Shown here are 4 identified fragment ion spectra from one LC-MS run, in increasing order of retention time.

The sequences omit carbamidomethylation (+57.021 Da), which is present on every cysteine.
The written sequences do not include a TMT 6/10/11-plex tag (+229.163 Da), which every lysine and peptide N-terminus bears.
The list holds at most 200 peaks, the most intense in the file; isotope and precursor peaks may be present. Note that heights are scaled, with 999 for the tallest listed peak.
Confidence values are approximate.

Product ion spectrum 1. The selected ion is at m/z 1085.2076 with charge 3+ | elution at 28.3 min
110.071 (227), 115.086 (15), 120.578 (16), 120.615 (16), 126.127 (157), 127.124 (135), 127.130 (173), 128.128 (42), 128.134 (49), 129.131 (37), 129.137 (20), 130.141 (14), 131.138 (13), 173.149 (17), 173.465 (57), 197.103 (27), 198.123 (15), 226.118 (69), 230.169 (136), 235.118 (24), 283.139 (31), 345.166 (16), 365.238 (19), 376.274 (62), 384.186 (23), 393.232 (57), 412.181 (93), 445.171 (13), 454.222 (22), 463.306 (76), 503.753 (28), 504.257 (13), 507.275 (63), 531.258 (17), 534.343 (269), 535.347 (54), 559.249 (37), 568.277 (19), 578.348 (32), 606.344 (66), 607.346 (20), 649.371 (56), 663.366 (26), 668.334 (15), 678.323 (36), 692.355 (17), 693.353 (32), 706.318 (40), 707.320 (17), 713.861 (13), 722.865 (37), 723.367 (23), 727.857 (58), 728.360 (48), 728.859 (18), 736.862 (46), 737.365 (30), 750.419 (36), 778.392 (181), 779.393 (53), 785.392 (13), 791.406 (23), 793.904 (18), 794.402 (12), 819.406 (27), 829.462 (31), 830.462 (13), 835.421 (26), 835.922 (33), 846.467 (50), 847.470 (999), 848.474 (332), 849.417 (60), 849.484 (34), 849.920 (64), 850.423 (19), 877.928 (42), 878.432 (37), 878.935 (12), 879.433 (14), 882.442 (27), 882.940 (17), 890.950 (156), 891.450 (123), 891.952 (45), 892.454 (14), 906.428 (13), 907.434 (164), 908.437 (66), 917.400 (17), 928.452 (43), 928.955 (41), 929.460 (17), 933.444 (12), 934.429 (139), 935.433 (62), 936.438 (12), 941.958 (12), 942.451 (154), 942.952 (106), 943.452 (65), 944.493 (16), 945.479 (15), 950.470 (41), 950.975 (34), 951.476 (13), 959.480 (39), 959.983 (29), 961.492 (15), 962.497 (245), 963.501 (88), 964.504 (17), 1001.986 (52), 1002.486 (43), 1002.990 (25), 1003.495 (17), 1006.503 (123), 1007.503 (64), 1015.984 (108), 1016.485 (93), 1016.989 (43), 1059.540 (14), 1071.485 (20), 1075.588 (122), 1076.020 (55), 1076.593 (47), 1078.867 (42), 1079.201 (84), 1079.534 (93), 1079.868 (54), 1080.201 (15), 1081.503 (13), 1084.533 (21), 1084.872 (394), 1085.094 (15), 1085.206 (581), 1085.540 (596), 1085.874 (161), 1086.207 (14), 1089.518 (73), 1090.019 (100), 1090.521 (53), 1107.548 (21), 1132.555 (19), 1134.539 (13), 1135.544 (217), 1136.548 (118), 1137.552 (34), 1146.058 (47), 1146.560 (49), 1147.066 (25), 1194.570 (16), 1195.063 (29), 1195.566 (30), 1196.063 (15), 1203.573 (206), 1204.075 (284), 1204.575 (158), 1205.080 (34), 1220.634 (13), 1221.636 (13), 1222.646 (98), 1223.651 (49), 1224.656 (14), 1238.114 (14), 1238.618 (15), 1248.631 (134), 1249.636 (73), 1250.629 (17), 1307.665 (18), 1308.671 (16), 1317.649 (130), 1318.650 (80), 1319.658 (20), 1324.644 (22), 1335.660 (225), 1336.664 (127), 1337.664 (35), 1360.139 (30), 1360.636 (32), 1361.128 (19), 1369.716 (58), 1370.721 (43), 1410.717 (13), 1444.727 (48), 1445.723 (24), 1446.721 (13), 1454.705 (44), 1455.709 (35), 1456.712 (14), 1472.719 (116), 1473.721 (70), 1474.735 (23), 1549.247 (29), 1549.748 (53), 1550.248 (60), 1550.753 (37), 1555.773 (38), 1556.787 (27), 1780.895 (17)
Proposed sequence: YNVGDEVELSHPQGEFFLDPTDASK at M+1 [near certain]
Elemental formula: C140[13C]8H220N32[15N]2O48
Assigned peaks: 110.071 -> immonium H; 126.127 -> tag reporter; 127.124 -> tag reporter; 127.130 -> tag reporter; 128.128 -> tag reporter; 128.134 -> tag reporter; 129.131 -> tag reporter; 129.137 -> tag reporter; 130.141 -> tag reporter; 131.138 -> tag reporter; 198.123 -> int(PQ-CO); 226.118 -> int(PQ); 230.169 -> whole tag; 235.118 -> int(HP); 283.139 -> int(PQG); 365.238 -> a1; 376.274 -> y1; 393.232 -> b1; 412.181 -> int(PQGE); 463.306 -> y2; 507.275 -> b2; 534.343 -> y3; 535.347 -> y3 isotope; 559.249 -> int(PQGEF); 578.348 -> a3; 606.344 -> b3; 607.346 -> b3 isotope; 649.371 -> y4; 663.366 -> b4; 706.318 -> int(PQGEFF); 707.320 -> int(PQGEFF) isotope; 727.857 -> b11-H2O++; 728.360 -> b11-H2O++ isotope; 728.859 -> b11-H2O++ 2nd isotope; 736.862 -> b11++; 737.365 -> b11++ isotope; 750.419 -> y5; 778.392 -> b5; 779.393 -> b5 isotope; 785.392 -> b12++; 829.462 -> y6-H2O; 830.462 -> y6-H2O isotope; 847.470 -> y6; 848.474 -> y6 isotope; 849.417 -> b13++; 849.484 -> y6 2nd isotope; 849.920 -> b13++ isotope; 850.423 -> b13++ 2nd isotope; 877.928 -> b14++; 878.432 -> b14++ isotope; 878.935 -> b14++ 2nd isotope; 879.433 -> b14++ 3rd isotope; 882.442 -> y14-NH3++; 882.940 -> y14-NH3++ isotope; 890.950 -> y14++; 891.450 -> y14++ isotope; 891.952 -> y14++ 2nd isotope; 892.454 -> y14++ 3rd isotope; 907.434 -> b6; 908.437 -> b6 isotope; 933.444 -> b15-H2O++; 942.451 -> b15++; 942.952 -> b15++ isotope; 943.452 -> b15++ 2nd isotope; 944.493 -> y7-H2O; 945.479 -> y7-NH3; 950.470 -> y15-H2O++; 950.975 -> y15-H2O++ isotope; 951.476 -> y15-H2O++ 2nd isotope; 959.480 -> y15++; 959.983 -> y15++ isotope; 962.497 -> y7; 963.501 -> y7 isotope; 964.504 -> y7 2nd isotope; 1006.503 -> b7; 1007.503 -> b7 isotope; 1015.984 -> b16++; 1016.485 -> b16++ isotope; 1016.989 -> b16++ 2nd isotope; 1059.540 -> y17++; 1075.588 -> y8; 1076.593 -> y8 isotope; 1078.867 -> p-H2O+++; 1079.201 -> p-H2O+++ isotope; 1079.534 -> p-H2O+++ 2nd isotope; 1079.868 -> p-H2O+++ 3rd isotope; 1084.872 -> p+++; 1085.206 -> p+++ isotope; 1085.540 -> p+++ 2nd isotope; 1085.874 -> p+++ 3rd isotope; 1089.518 -> b17++; 1090.019 -> b17++ isotope; 1090.521 -> b17++ 2nd isotope; 1107.548 -> a8; 1135.544 -> b8; 1136.548 -> b8 isotope; 1137.552 -> b8 2nd isotope; 1146.058 -> b18++; 1146.560 -> b18++ isotope; 1147.066 -> b18++ 2nd isotope; 1194.570 -> b19-H2O++; 1195.063 -> b19-NH3++; 1195.566 -> b19-NH3++ isotope; 1196.063 -> b19-NH3++ 2nd isotope; 1203.573 -> b19++; 1204.075 -> b19++ isotope; 1204.575 -> b19++ 2nd isotope; 1205.080 -> b19++ 3rd isotope; 1220.634 -> a9; 1221.636 -> a9 isotope; 1222.646 -> y9; 1223.651 -> y9 isotope; 1224.656 -> y9 2nd isotope; 1238.114 -> y20++; 1238.618 -> y20++ isotope; 1248.631 -> b9; 1249.636 -> b9 isotope; 1250.629 -> b9 2nd isotope; 1307.665 -> a10; 1308.671 -> a10 isotope; 1317.649 -> b10-H2O; 1318.650 -> b10-H2O isotope; 1319.658 -> b10-H2O 2nd isotope; 1335.660 -> b10; 1336.664 -> b10 isotope; 1337.664 -> b10 2nd isotope; 1360.139 -> b22++; 1360.636 -> b22++ isotope; 1361.128 -> b22++ 2nd isotope; 1369.716 -> y10; 1370.721 -> y10 isotope; 1444.727 -> a11; 1445.723 -> a11 isotope; 1446.721 -> a11 2nd isotope; 1454.705 -> b11-H2O; 1455.709 -> b11-H2O isotope; 1456.712 -> b11-H2O 2nd isotope; 1472.719 -> b11; 1473.721 -> b11 isotope; 1474.735 -> b11 2nd isotope; 1555.773 -> y12; 1556.787 -> y12 isotope; 1780.895 -> y14

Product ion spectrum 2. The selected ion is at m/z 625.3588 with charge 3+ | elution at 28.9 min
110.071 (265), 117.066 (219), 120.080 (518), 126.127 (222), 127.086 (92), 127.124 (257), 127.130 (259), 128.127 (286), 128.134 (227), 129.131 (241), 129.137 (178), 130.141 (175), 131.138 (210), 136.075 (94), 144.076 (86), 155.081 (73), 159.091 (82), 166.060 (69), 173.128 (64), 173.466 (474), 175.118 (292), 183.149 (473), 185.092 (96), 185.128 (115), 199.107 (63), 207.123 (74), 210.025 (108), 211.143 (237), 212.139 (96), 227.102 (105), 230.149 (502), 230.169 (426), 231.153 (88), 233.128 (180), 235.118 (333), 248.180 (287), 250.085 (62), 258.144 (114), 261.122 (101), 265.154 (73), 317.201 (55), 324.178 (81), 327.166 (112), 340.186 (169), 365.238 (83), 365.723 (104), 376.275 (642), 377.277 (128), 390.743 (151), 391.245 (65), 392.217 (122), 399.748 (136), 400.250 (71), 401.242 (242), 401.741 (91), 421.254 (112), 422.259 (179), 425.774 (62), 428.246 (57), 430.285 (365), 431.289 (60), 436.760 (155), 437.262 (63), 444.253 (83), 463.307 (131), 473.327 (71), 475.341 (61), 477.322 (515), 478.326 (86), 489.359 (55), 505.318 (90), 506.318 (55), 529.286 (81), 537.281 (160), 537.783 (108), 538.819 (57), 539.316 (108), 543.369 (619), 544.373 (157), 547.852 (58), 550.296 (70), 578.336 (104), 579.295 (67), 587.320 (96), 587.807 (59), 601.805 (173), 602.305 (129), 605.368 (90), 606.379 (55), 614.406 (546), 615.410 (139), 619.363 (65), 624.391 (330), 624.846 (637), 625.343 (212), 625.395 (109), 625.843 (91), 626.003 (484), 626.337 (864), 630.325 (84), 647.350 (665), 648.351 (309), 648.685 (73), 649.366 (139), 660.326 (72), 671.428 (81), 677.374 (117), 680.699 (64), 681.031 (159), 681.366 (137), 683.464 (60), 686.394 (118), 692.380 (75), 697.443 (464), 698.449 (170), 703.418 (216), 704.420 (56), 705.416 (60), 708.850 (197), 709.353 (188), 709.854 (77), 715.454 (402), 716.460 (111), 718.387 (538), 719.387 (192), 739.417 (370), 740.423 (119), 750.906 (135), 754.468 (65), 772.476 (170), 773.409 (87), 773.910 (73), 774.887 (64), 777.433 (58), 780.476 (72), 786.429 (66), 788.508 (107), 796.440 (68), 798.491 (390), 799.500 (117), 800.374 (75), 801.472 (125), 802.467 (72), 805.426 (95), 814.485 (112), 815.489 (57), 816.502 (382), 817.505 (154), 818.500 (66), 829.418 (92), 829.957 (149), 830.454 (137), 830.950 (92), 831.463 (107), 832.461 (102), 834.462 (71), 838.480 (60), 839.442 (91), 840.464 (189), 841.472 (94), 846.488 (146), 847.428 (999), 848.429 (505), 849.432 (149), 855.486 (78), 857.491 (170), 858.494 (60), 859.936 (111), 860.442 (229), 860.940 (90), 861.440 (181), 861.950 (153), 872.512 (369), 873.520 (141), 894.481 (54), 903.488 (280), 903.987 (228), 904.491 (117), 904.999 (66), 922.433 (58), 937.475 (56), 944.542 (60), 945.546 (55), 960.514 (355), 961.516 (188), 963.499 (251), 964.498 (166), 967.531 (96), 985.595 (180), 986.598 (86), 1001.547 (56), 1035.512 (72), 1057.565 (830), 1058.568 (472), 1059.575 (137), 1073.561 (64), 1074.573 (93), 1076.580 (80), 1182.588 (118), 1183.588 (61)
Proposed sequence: SLIATTPIEAPEFVR at M+1 [near certain]
Elemental formula: C83[13C]4H142N19[15N]O25
Assigned peaks: 120.080 -> immonium F; 126.127 -> tag reporter; 127.124 -> tag reporter; 127.130 -> tag reporter; 128.127 -> tag reporter; 128.134 -> tag reporter; 129.131 -> tag reporter; 129.137 -> tag reporter; 130.141 -> tag reporter; 131.138 -> tag reporter; 175.118 -> y1; 230.169 -> whole tag; 317.201 -> b1; 324.178 -> y5++; 340.186 -> int(PIE); 421.254 -> y3; 430.285 -> b2; 431.289 -> b2 isotope; 529.286 -> y9++; 543.369 -> b3; 544.373 -> b3 isotope; 550.296 -> y4; 614.406 -> b4; 615.410 -> b4 isotope; 647.350 -> y5; 648.351 -> y5 isotope; 697.443 -> b5-H2O; 698.449 -> b5-H2O isotope; 715.454 -> b5; 716.460 -> b5 isotope; 718.387 -> y6; 719.387 -> y6 isotope; 788.508 -> a6; 798.491 -> b6-H2O; 799.500 -> b6-H2O isotope; 816.502 -> b6; 817.505 -> b6 isotope; 829.418 -> y7-H2O; 847.428 -> y7; 848.429 -> y7 isotope; 849.432 -> y7 2nd isotope; 960.514 -> y8; 961.516 -> y8 isotope; 1057.565 -> y9; 1058.568 -> y9 isotope; 1059.575 -> y9 2nd isotope

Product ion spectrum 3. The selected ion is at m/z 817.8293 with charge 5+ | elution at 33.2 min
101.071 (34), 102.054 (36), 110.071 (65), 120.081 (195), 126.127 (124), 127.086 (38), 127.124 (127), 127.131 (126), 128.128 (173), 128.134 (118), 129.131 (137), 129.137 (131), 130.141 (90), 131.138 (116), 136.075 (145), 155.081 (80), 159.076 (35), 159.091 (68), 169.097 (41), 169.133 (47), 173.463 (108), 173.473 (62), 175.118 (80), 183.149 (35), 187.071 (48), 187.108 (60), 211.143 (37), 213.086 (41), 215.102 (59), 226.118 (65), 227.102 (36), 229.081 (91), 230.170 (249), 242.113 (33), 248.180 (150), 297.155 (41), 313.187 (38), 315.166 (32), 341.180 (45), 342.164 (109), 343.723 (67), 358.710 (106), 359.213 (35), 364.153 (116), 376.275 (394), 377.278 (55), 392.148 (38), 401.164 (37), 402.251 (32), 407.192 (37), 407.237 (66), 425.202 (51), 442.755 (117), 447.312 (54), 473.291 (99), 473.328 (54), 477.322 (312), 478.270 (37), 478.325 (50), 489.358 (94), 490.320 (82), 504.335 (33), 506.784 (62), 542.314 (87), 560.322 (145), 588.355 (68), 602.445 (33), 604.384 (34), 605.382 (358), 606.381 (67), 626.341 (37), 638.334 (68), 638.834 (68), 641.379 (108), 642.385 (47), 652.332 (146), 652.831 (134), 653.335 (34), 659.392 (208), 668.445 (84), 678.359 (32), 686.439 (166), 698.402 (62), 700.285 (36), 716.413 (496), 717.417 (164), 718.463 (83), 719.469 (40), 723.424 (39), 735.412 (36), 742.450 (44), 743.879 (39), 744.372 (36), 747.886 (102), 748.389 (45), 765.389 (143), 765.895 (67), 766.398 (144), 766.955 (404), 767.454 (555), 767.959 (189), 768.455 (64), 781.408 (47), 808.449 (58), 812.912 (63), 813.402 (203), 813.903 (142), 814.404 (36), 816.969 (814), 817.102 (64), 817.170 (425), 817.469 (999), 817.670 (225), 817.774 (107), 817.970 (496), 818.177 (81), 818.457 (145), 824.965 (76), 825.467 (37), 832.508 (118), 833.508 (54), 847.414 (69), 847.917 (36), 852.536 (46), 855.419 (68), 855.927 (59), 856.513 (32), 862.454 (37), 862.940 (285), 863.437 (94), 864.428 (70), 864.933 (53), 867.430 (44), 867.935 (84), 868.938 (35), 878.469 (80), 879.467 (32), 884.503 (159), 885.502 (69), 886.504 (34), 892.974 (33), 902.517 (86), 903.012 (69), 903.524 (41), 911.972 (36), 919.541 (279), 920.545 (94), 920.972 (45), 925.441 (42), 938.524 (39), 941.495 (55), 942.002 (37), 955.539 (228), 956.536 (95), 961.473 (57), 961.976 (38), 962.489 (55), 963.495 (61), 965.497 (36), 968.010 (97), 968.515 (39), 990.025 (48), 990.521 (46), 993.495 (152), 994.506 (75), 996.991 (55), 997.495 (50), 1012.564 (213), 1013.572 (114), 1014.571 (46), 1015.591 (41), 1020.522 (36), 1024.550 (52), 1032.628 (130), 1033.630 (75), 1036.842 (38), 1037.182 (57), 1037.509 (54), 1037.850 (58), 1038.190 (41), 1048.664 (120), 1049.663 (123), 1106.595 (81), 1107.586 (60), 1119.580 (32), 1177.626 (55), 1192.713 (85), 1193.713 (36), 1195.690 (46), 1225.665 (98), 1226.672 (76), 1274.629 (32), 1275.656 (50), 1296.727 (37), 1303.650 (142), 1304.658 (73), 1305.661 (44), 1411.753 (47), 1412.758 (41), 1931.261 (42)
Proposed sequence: TAASVGPAAGPSGVSTTGFGTGLGEVDVDTYLSNLQTK at M+1 [very likely]
Elemental formula: C172[13C]8H289N43[15N]2O62
Assigned peaks: 101.071 -> immonium Q; 102.054 -> immonium E; 120.081 -> immonium F; 126.127 -> tag reporter; 127.124 -> tag reporter; 127.131 -> tag reporter; 128.128 -> tag reporter; 128.134 -> tag reporter; 129.131 -> tag reporter; 129.137 -> tag reporter; 130.141 -> tag reporter; 131.138 -> tag reporter; 136.075 -> immonium Y; 226.118 -> int(GPA); 230.170 -> whole tag; 242.113 -> int(GPS); 297.155 -> int(GPAA); 315.166 -> int(LSN); 341.180 -> int(SVGP); 376.275 -> y1; 377.278 -> y1 isotope; 401.164 -> int(GEVD); 402.251 -> b2; 407.192 -> int(TTGF); 473.291 -> b3; 477.322 -> y2; 478.325 -> y2 isotope; 542.314 -> b4-H2O; 560.322 -> b4; 588.355 -> y3-NH3; 605.382 -> y3; 606.381 -> y3 isotope; 641.379 -> b5-H2O; 642.385 -> b5-H2O isotope; 659.392 -> b5; 698.402 -> b6-H2O; 716.413 -> b6; 717.417 -> b6 isotope; 718.463 -> y4; 719.469 -> y4 isotope; 832.508 -> y5; 833.508 -> y5 isotope; 856.513 -> a8; 884.503 -> b8; 885.502 -> b8 isotope; 886.504 -> b8 2nd isotope; 902.517 -> y6-NH3; 903.524 -> y6-NH3 isotope; 919.541 -> y6; 920.545 -> y6 isotope; 955.539 -> b9; 956.536 -> b9 isotope; 1012.564 -> b10; 1013.572 -> b10 isotope; 1014.571 -> b10 2nd isotope; 1015.591 -> y7-NH3; 1032.628 -> y7; 1033.630 -> y7 isotope; 1195.690 -> y8; 1296.727 -> y9; 1411.753 -> y10; 1412.758 -> y10 isotope

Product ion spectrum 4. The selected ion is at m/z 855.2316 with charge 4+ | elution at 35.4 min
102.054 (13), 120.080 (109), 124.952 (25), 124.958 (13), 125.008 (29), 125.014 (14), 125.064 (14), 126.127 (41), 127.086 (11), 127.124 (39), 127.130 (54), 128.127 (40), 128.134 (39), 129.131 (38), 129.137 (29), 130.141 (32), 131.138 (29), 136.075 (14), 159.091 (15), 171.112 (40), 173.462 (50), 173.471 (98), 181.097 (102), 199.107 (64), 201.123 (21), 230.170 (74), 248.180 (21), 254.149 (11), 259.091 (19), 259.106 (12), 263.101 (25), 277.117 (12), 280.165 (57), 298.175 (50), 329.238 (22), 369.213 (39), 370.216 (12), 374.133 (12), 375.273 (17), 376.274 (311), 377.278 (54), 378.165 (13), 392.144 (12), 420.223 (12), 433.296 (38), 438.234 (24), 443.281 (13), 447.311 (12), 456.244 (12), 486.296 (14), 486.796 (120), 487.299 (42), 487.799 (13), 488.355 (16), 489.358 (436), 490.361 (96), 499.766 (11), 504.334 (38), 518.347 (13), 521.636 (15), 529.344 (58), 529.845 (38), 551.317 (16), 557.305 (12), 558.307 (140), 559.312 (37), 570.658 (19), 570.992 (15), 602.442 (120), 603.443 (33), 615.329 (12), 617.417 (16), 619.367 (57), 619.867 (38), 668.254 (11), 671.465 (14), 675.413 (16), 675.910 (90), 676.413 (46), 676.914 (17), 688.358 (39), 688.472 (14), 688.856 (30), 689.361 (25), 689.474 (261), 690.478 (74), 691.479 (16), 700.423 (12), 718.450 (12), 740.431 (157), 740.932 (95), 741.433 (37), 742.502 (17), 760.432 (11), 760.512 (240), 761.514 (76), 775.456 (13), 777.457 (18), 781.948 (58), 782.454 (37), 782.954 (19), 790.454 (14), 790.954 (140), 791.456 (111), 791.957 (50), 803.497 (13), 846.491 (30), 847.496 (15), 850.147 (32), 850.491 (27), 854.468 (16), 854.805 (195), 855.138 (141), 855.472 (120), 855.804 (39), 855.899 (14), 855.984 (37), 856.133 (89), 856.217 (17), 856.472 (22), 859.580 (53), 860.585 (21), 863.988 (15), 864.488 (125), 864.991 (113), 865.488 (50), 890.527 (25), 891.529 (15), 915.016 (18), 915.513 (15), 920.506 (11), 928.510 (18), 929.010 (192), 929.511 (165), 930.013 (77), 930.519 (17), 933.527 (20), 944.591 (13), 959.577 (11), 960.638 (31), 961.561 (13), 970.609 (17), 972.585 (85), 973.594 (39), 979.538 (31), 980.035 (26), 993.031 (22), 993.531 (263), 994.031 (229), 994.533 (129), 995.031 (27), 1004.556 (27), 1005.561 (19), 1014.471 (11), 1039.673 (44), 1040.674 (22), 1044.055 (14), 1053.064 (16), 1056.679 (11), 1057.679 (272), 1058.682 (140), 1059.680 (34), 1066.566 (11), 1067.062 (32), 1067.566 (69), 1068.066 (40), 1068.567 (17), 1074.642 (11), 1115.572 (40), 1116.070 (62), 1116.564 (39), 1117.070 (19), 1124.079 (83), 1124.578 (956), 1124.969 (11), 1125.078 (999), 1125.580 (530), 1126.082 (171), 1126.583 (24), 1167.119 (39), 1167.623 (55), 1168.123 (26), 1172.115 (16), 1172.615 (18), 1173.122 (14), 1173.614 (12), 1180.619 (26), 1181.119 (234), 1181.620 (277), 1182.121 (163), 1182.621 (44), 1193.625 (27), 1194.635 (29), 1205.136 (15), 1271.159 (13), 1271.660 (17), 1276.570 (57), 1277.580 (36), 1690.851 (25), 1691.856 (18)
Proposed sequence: VNN(deam)GKPPALETFEEFDIPTVASLLK [near certain]
Elemental formula: C149[13C]12H256N31[15N]3O46
Precursor mass error: -2.3 ppm
Assigned peaks: 102.054 -> immonium E; 120.080 -> immonium F; 126.127 -> tag reporter; 127.124 -> tag reporter; 127.130 -> tag reporter; 128.127 -> tag reporter; 128.134 -> tag reporter; 129.131 -> tag reporter; 129.137 -> tag reporter; 130.141 -> tag reporter; 131.138 -> tag reporter; 171.112 -> int(VA); 181.097 -> int(PT-H2O); 199.107 -> int(PT); 201.123 -> int(TV); 230.170 -> whole tag; 259.091 -> int(EE); 259.106 -> int(FE-H2O); 263.101 -> int(FD); 277.117 -> int(FE); 280.165 -> int(PTV-H2O); 298.175 -> int(PTV); 329.238 -> b1; 369.213 -> int(PTVA); 370.216 -> int(PTVA) isotope; 374.133 -> int(EFD-H2O); 376.274 -> y1; 377.278 -> y1 isotope; 378.165 -> int(ETF); 392.144 -> int(EFD); 443.281 -> b2; 456.244 -> int(PTVAS); 486.796 -> b5++; 487.299 -> b5++ isotope; 487.799 -> b5++ 2nd isotope; 489.358 -> y2; 490.361 -> y2 isotope; 529.344 -> y8++; 529.845 -> y8++ isotope; 558.307 -> b3; 559.312 -> b3 isotope; 602.442 -> y3; 603.443 -> y3 isotope; 615.329 -> b4; 619.367 -> b8++; 619.867 -> b8++ isotope; 671.465 -> y4-H2O; 675.910 -> b9++; 676.413 -> b9++ isotope; 676.914 -> b9++ 2nd isotope; 689.474 -> y4; 690.478 -> y4 isotope; 691.479 -> y4 2nd isotope; 740.431 -> b10++; 740.932 -> b10++ isotope; 741.433 -> b10++ 2nd isotope; 742.502 -> y5-H2O; 760.512 -> y5; 761.514 -> y5 isotope; 781.948 -> b11-H2O++; 782.454 -> b11-H2O++ isotope; 782.954 -> b11-H2O++ 2nd isotope; 790.954 -> b11++; 791.456 -> b11++ isotope; 791.957 -> b11++ 2nd isotope; 859.580 -> y6; 860.585 -> y6 isotope; 864.488 -> b12++; 864.991 -> b12++ isotope; 865.488 -> b12++ 2nd isotope; 929.010 -> b13++; 929.511 -> b13++ isotope; 930.013 -> b13++ 2nd isotope; 930.519 -> b13++ 3rd isotope; 944.591 -> a5; 972.585 -> b5; 973.594 -> b5 isotope; 993.531 -> b14++; 994.031 -> b14++ isotope; 994.533 -> b14++ 2nd isotope; 995.031 -> b14++ 3rd isotope; 1039.673 -> y8-H2O; 1040.674 -> y8-H2O isotope; 1057.679 -> y8; 1058.682 -> y8 isotope; 1059.680 -> y8 2nd isotope; 1067.062 -> b15++; 1067.566 -> b15++ isotope; 1068.066 -> b15++ 2nd isotope; 1068.567 -> b15++ 3rd isotope; 1115.572 -> b16-H2O++; 1116.070 -> b16-NH3++; 1116.564 -> b16-NH3++ isotope; 1117.070 -> b16-NH3++ 2nd isotope; 1124.578 -> b16++; 1125.078 -> b16++ isotope; 1125.580 -> b16++ 2nd isotope; 1126.082 -> b16++ 3rd isotope; 1172.115 -> b17-H2O++; 1172.615 -> b17-H2O++ isotope; 1173.122 -> b17-H2O++ 2nd isotope; 1173.614 -> b17-H2O++ 3rd isotope; 1181.119 -> b17++; 1181.620 -> b17++ isotope; 1182.121 -> b17++ 2nd isotope; 1182.621 -> b17++ 3rd isotope; 1271.159 -> b19-H2O++; 1271.660 -> b19-H2O++ isotope

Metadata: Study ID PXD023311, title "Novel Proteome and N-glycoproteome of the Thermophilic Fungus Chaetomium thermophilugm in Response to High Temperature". The sample was taken from Thermochaetoides thermophila. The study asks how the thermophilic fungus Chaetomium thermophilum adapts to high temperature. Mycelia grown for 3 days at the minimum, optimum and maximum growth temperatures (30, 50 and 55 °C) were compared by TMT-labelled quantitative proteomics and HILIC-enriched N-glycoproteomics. Sample conditions: strain: CGMCC 3.17990; material: mycelium; medium: CCM medium; time: 3 days growth; temperature: 30, 50 and 55 °C mixed in one TMT set; fraction: 8. Protease for the digest: trypsin. The peptide ions were fragmented by HCD; the mass spectrometer was Q Exactive Plus.